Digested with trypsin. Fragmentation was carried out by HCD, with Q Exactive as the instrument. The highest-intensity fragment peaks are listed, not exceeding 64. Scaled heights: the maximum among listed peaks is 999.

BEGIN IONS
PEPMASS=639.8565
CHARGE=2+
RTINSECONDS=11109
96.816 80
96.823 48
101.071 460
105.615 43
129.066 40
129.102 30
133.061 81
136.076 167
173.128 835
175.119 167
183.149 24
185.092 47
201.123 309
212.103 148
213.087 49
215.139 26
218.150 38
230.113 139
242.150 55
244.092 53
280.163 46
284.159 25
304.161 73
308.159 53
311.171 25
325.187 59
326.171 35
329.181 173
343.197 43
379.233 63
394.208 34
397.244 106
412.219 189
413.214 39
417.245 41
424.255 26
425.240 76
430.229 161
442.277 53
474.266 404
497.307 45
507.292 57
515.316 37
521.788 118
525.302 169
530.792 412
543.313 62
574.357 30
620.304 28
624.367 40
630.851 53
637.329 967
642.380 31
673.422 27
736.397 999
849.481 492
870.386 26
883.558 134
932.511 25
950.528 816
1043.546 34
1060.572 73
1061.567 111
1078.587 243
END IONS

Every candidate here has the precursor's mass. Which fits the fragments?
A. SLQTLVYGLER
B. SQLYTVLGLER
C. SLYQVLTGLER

Selected: A, SLQTLVYGLER.

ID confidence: near certain, 99%
Fragment matches: {"175.119": "y1", "304.161": "y2", "417.245": "y3", "474.266": "y4", "637.329": "y5", "736.397": "y6", "849.481": "y7", "425.240": "y7^2", "950.528": "y8", "1078.587": "y9", "201.123": "b2", "329.181": "b3", "430.229": "b4", "543.313": "b5", "642.380": "b6", "620.304": "y5-NH3", "932.511": "y8-H2O", "1060.572": "y9-H2O", "1061.567": "y9-NH3", "530.792": "y9-H2O^2", "311.171": "b3-H2O", "412.219": "b4-H2O", "525.302": "b5-H2O", "624.367": "b6-H2O", "173.128": "a2", "515.316": "a5", "630.851": "prec-H2O^2", "212.103": "internal QT-H2O", "215.139": "internal TL", "230.113": "internal QT", "242.150": "internal LQ", "325.187": "internal LQT-H2O", "343.197": "internal LQT", "101.071": "Q immonium", "136.076": "Y immonium"}